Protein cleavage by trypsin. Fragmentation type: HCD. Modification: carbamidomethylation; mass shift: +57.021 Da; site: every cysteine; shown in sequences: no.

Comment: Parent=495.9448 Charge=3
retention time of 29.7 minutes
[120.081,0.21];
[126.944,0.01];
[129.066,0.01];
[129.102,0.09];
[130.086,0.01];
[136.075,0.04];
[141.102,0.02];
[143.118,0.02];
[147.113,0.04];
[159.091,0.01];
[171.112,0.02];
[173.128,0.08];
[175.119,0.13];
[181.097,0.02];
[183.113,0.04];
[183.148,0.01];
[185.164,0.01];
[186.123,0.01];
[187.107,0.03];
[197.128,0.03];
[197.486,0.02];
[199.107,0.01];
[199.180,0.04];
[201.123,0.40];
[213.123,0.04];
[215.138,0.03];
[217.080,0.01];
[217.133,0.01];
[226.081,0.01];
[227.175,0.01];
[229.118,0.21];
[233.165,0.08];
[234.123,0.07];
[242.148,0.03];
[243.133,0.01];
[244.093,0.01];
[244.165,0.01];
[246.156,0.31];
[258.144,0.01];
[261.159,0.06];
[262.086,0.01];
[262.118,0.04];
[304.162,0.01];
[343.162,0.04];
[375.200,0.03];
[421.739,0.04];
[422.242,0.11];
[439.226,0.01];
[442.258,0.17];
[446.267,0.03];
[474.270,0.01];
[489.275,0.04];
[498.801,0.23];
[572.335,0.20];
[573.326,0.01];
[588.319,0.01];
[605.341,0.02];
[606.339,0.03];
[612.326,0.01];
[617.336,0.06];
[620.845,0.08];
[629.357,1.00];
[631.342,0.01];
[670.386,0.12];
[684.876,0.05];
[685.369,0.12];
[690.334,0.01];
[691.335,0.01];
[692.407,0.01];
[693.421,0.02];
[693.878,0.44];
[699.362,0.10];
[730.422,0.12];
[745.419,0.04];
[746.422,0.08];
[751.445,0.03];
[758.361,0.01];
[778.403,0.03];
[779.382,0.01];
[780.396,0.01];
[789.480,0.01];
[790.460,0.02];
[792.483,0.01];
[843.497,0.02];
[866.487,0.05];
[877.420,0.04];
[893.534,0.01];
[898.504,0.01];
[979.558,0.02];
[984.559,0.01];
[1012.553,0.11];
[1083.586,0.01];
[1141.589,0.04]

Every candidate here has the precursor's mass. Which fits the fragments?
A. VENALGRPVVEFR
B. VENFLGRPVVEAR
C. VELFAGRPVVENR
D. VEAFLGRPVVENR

Choice B, VENFLGRPVVEAR.

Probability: 0.99
Peak assignments: immonium F 120.081, internal-LG-CO 143.118, internal-LG 171.112, y1 175.119, internal-PV 197.128, a2 201.123, internal-EN-H2O 226.081, b2 229.118, internal-FL-CO 233.165, internal-NF-CO 234.123, internal-EN 244.093, y2 246.156, internal-FL 261.159, internal-NF 262.118, b3 343.162, y3 375.200, y8++ 442.258, y4 474.270, y9++ 498.801, y10++ 572.335, y5 573.326, b11-NH3++ 612.326, b11++ 620.845, y11++ 629.357, y6 670.386, y12-H2O++ 684.876, y12-NH3++ 685.369, y12++ 693.878, y8-NH3 866.487, y9-NH3 979.558, a9 984.559, b9 1012.553